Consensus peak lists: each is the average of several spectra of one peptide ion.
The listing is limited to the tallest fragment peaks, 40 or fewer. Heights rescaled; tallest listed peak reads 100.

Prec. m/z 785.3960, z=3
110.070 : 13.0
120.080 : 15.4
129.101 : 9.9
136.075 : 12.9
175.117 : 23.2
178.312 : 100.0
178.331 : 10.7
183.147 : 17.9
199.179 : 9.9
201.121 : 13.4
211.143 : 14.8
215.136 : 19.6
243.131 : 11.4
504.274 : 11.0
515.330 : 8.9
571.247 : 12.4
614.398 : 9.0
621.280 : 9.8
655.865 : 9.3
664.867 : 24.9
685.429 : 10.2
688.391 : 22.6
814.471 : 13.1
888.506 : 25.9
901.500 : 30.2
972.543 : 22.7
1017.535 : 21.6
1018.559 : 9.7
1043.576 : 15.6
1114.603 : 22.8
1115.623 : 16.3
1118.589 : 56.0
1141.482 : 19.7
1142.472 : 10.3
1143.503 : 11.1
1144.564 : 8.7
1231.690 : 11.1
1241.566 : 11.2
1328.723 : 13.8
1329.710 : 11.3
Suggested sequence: TPVHFDSANDGVAAASEAVNLLR
Posterior probability: 90%
Molecular formula: C101H160N30O35; Share of listed intensity explained: 34%; Bonds covered: 10 of 22; Source protein: Pyruvate kinase II (pykA, P21599); Residues whose order the peaks leave open: T1-G11, N20-L22
Interpreted peaks: 110.07 imm H | 120.08 imm F | 175.12 y1 | 515.33 y4 | 571.25 b11^2+ | 614.40 y5 | 685.43 y6 | 814.47 y7 | 901.50 y8 | 972.54 y9 | 1043.58 y10 | 1114.60 y11 | 1115.62 y11 iso1 | 1141.48 b11 | 1142.47 b11 iso1

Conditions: Sample: Escherichia coli. Fragmentation mode: HCD.